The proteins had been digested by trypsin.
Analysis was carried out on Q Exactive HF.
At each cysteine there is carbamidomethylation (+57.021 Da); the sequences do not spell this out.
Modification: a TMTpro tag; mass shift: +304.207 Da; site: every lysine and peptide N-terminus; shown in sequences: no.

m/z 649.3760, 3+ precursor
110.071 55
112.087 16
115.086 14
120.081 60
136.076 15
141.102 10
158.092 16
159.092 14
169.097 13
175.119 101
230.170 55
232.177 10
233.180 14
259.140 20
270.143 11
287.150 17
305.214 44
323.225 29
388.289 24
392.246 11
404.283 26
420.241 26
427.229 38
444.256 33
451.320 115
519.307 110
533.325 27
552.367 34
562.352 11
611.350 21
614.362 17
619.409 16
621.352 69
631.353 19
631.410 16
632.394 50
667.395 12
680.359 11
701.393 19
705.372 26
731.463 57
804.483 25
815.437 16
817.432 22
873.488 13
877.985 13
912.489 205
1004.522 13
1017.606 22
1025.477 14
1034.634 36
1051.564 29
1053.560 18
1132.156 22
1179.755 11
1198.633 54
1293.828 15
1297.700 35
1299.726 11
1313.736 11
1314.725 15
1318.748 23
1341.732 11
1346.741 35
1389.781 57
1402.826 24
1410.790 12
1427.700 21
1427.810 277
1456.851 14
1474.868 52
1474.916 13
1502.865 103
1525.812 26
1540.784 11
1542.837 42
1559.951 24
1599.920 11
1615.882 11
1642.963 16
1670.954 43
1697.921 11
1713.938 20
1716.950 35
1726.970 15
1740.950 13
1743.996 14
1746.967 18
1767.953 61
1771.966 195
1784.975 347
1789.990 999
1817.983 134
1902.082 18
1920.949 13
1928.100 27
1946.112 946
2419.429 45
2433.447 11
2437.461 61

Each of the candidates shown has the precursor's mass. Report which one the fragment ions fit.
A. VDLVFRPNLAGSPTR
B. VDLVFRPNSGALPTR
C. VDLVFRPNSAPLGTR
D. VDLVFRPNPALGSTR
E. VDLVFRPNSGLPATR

Answer: E

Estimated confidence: 99%
Peaks accounted for: 175.119: y1 | 444.256: y4 | 614.362: y6 | 701.393: y7 | 815.437: y8 | 912.489: y9 | 1314.725: y12 | 1427.810: y13 | 1542.837: y14 | 404.283: b1 | 519.307: b2 | 632.394: b3 | 731.463: b4 | 1034.634: b6 | 1389.781: b10 | 1502.865: b11 | 1599.920: b12 | 1670.954: b13 | 158.092: y1-NH3 | 259.140: y2-NH3 | 427.229: y4-NH3 | 1051.564: y10-NH3 | 1198.633: y11-NH3 | 1297.700: y12-NH3 | 1410.790: y13-NH3 | 1525.812: y14-NH3 | 1017.606: b6-NH3 | 877.985: b14-NH3^2 | 1474.868: a11 | 1642.963: a13 | 1946.112: p | 270.143: internal-PAT | 112.087: imm. R-NH3 | 120.081: imm. F | 305.214: intact tag
Likely also present: DIM[Oxidation]EDTIEDKLDTK (4+, m/z 649.36): 451.320: y1 | 533.325: b2 | 552.367: y2 | 667.395: y3 | 680.359: b3 | 1025.477: b6 | 1456.851: y7